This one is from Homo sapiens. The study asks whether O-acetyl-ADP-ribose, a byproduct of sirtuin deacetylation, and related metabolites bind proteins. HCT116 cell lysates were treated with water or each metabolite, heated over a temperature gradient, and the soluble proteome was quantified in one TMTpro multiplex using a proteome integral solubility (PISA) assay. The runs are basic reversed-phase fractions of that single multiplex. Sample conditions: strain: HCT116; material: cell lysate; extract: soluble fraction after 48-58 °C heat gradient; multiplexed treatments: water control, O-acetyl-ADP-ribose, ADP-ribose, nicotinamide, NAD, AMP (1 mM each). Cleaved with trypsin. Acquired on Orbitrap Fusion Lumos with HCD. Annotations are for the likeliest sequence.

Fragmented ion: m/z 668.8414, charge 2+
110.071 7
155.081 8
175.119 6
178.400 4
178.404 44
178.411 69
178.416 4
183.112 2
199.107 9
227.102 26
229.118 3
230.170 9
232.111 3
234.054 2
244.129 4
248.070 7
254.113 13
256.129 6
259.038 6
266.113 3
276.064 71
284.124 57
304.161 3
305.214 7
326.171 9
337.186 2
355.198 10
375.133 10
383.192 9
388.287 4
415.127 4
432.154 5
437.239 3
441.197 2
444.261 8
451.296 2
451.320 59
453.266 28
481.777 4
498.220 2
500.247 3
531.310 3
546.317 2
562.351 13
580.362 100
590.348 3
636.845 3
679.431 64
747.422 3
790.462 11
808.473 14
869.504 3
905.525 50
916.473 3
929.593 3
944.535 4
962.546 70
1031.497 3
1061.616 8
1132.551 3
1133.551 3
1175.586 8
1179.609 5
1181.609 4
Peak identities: y1 (451.320); y2 (580.362); y3 (679.431); y4 (808.473); y5 (905.525); y5++ (453.266); y6 (962.546); y6++ (481.777); y7 (1061.616); y7++ (531.310); b2 (276.064); b3 (375.133); b4 (432.154); y2-H2O (562.351); y4-H2O (790.462); y5-H2O++ (444.261); y6-H2O (944.535); a2 (248.070); int GP (155.081); int PE-CO (199.107); int PE (227.102); int EV (229.118); int GPE-H2O (266.113); int GPE (284.124); int PEV (326.171); int VGPE (383.192); cleaved tag (305.214)
Candidate: DC(+57.02)VGPEVEK(+304.21) 99%
Mass error: +1.3 ppm
Matched intensity: 72%
Bond coverage: 7 of 8
Protein's organism: Homo sapiens
Precursor neutral mass: 1335.668 Da